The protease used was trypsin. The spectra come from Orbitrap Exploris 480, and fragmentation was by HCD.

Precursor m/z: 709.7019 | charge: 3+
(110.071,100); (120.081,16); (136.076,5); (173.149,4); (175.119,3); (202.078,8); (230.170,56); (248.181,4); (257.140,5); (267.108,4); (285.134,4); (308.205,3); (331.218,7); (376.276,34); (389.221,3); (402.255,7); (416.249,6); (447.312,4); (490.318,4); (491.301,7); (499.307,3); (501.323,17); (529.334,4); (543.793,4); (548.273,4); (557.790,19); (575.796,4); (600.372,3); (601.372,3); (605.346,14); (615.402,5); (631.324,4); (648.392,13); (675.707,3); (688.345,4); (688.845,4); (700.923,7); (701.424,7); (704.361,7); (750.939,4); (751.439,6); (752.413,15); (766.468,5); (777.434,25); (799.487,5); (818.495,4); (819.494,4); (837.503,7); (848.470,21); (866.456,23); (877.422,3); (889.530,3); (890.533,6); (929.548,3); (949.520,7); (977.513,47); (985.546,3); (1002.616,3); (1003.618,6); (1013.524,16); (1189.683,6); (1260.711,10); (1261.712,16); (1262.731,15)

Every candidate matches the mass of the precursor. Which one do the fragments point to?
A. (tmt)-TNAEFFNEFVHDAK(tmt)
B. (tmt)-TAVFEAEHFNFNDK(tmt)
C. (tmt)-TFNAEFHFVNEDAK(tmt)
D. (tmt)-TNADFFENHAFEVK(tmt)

B fits best. b and y ions with a match: 3 for A, 17 for B, 3 for C and 3 for D.

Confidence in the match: almost certain
Peak identities:
y1	376.28
y2	491.30
y3	605.35
y4	752.41
y5	866.46
y6	1013.52
y7^2	575.80
b1	331.22
b2	402.26
b3	501.32
b4	648.39
b5	777.43
b6	848.47
b7	977.51
b8^2	557.79
b9^2	631.32
b10^2	688.35
a7	949.52
HF-28 internal	257.14
EH internal	267.11
HF internal	285.13
imm(H)	110.07
imm(F)	120.08
cleaved tag	230.17
b10^2 isotope	688.85